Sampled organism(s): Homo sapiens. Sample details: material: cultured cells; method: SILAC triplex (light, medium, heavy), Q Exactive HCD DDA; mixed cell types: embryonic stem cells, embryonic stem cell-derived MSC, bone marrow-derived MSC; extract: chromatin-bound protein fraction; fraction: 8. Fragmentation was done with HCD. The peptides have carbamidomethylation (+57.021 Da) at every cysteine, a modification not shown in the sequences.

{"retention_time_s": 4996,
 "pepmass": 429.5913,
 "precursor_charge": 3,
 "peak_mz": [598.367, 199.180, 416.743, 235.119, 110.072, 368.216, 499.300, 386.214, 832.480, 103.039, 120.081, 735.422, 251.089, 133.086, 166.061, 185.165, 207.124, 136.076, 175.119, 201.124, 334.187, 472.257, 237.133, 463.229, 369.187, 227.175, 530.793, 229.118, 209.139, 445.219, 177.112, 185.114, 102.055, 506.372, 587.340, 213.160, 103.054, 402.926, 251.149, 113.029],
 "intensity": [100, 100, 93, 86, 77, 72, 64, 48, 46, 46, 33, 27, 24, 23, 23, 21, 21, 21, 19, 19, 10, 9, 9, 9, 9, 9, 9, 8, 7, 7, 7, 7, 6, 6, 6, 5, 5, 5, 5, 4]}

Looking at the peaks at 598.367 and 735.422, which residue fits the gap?
The peaks are 137.055 apart, matching histidine (H) with residue mass 137.059.

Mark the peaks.
m/z 175.119: y1 +R
m/z 386.214: y3 +PN
m/z 499.300: y4 +I
m/z 598.367: y5 +V
m/z 735.422: y6 +H
m/z 368.216: y6²⁺
m/z 832.480: y7 +P
m/z 416.743: y7²⁺
m/z 530.793: y9²⁺ +VE
m/z 587.340: y10²⁺ +I
m/z 227.175: b2 +LI
m/z 369.187: y3-NH3
m/z 472.257: y8-H2O²⁺
m/z 199.180: a2
m/z 185.165: int. IV-CO
m/z 201.124: int. VE-CO
m/z 207.124: int. PH-CO
m/z 209.139: int. HV-CO
m/z 213.160: int. IV
m/z 229.118: int. VE
m/z 235.119: int. PH
m/z 237.133: int. HV
m/z 334.187: int. PHV
m/z 463.229: int. VEPH
m/z 102.055: immonium E
m/z 110.072: immonium H

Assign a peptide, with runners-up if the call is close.
LIVEPHVIPNR
Match probability: 99%